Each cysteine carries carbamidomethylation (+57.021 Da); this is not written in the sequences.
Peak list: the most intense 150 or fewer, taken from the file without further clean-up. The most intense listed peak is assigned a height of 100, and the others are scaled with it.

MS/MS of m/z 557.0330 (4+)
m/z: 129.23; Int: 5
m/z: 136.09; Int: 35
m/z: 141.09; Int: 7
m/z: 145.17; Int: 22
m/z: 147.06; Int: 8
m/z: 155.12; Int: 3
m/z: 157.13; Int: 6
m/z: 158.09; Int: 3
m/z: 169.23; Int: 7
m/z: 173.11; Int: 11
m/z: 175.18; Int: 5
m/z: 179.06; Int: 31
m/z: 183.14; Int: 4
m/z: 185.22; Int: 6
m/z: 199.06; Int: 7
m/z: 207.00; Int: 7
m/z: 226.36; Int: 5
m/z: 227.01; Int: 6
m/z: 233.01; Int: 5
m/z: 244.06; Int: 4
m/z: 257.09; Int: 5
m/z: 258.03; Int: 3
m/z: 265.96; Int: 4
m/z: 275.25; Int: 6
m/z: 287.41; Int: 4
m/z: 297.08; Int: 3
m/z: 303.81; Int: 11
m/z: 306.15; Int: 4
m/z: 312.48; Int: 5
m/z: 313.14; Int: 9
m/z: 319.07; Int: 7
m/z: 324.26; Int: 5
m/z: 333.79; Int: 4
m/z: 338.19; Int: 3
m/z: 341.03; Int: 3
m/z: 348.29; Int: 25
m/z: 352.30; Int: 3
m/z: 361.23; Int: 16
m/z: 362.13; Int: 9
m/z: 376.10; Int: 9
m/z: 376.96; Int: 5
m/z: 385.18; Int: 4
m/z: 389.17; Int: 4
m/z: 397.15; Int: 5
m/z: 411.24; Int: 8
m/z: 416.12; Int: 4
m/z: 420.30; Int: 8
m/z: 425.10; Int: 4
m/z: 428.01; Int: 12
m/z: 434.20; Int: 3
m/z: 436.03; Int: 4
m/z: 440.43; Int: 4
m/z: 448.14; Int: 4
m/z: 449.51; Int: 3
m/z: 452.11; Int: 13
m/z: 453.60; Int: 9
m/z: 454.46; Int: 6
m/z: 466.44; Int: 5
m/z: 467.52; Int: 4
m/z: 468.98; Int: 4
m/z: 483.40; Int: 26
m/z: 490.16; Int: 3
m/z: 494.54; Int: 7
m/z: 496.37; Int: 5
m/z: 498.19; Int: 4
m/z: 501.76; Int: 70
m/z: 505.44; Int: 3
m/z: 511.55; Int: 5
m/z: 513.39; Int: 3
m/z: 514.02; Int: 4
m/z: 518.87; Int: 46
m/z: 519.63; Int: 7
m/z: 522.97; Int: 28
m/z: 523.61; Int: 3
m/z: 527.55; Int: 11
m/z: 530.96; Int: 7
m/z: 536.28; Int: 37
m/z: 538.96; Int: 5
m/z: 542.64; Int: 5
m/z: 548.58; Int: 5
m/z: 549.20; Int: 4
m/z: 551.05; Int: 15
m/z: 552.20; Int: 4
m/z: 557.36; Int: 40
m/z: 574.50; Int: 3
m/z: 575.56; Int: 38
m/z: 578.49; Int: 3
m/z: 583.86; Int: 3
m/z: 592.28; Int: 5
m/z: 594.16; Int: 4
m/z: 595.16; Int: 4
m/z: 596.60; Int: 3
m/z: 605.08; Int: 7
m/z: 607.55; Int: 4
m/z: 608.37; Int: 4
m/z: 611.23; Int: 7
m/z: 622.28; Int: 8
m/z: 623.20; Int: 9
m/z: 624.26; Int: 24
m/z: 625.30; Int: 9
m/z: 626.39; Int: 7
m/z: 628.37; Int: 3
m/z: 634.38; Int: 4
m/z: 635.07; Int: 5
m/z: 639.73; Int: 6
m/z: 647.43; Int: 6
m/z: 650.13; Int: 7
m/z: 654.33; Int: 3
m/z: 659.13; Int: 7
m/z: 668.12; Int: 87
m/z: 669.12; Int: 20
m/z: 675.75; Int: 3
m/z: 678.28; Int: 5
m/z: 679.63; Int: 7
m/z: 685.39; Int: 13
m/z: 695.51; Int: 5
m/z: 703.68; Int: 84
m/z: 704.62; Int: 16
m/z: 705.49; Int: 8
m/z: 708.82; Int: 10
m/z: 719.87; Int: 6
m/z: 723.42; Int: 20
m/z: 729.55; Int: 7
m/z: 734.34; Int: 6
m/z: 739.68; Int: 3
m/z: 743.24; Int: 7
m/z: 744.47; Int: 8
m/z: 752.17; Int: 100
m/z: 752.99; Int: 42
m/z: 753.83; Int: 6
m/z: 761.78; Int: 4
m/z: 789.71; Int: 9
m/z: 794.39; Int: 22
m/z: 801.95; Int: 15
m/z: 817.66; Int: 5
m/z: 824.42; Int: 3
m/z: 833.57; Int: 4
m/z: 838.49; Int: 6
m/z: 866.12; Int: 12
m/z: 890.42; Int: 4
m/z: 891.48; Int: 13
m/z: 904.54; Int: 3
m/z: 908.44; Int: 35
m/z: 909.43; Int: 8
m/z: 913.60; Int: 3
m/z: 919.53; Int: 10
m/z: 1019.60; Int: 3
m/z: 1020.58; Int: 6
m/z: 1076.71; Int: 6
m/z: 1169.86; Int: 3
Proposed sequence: TADAHQVPAGGALAVDREGFSR, 0.99
Chemical formula: C94H149N31O32 | Monoisotopic mass: 2224.0985 Da | Error: +2.0 ppm | Explained intensity: 38% | Taxon: Methylorubrum extorquens | Measured neutral mass: 2224.103 Da
Peak annotations:
| m/z | ion |
|---|---|
| 175.18 | y1 |
| 376.10 | y6++ |
| 483.40 | y8++ |
| 518.87 | y9++ |
| 575.56 | y10++ |
| 668.12 | y13++ |
| 703.68 | y14++ |
| 752.17 | y15++ |
| 501.76 | y15+++ |
| 623.20 | y18+++ |
| 685.39 | y20+++ |
| 708.82 | y21+++ |
| 173.11 | b2 |
| 624.26 | b6 |
| 313.14 | b6++ |
| 723.42 | b7 |
| 891.48 | b9 |
| 145.17 | a2 |
| 625.30 | b6 13C |

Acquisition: In terms of species, the sample is from Methylorubrum extorquens PA1. Recorded for this sample: strain: PA1; material: bacterial cells. The peptides come from proteins digested with trypsin. These are HCD spectra acquired on Orbitrap Fusion. Fragment m/z values are accurate only to about 0.5.